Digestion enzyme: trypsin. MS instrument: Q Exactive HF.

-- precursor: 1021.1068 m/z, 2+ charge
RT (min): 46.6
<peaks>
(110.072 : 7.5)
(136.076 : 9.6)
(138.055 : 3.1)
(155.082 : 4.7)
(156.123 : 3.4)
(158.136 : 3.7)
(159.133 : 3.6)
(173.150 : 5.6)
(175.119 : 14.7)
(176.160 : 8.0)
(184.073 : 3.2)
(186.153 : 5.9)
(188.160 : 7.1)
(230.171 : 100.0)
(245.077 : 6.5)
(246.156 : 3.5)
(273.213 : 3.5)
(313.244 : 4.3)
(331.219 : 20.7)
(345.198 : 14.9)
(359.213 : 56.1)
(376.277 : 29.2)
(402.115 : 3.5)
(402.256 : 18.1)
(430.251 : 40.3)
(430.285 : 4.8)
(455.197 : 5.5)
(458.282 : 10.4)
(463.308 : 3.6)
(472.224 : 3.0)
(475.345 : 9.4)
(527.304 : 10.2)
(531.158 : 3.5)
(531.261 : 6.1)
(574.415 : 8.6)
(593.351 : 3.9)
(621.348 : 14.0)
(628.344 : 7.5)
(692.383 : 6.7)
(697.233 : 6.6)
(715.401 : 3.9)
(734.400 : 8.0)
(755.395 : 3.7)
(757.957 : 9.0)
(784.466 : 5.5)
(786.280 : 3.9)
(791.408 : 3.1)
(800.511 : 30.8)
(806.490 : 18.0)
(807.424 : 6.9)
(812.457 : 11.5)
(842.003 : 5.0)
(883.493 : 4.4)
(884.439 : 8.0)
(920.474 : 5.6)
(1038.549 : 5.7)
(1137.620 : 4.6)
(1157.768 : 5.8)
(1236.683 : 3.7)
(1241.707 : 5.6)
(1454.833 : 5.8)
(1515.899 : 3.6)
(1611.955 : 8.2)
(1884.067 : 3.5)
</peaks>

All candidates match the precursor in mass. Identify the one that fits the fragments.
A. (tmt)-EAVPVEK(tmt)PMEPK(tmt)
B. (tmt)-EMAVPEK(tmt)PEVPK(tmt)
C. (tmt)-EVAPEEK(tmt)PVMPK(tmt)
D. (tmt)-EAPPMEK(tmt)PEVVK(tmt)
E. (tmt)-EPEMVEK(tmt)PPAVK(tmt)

D

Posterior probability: 0.99
Explained peaks:
230.171 cleaved tag
359.213 b1
430.251 b2
800.511 y5
376.277 y1
331.219 a1
402.256 a2
806.490 y10^2
621.348 b7^2
812.457 PPMEK(tmt) internal
527.304 b3
475.345 y2
757.957 y9^2
574.415 y3
1611.955 y10
734.400 b9^2
884.439 b6
1157.768 y6
1241.707 b7
455.197 PPME internal
842.003 y11^2
715.401 PMEK(tmt) internal
755.395 b5